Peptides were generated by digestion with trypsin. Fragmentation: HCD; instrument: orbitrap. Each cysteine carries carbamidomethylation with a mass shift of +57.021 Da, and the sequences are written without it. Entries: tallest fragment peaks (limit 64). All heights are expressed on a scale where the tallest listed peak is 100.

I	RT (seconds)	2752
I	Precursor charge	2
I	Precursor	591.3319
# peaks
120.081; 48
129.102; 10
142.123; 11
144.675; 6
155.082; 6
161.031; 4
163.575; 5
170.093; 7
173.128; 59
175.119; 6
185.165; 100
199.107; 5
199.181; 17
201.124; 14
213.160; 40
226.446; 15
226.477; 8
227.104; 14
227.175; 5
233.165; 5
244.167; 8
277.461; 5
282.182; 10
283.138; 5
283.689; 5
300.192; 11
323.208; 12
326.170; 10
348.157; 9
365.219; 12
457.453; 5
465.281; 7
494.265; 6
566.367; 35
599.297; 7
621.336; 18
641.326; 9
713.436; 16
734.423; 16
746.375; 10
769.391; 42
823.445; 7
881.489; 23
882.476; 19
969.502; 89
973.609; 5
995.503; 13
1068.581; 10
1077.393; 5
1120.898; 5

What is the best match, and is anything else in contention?
1) IVSIGAFEAFK (confidence 0.99)

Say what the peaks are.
{"120.081": "imm. F", "129.102": "y1-H2O", "173.128": "int SI-CO", "185.165": "a2", "201.124": "int SI", "213.160": "b2", "282.182": "b3-H2O", "300.192": "b3", "348.157": "int AFE", "365.219": "y3", "494.265": "y4", "641.326": "y5", "769.391": "y7", "882.476": "y8", "969.502": "y9", "1068.581": "y10"}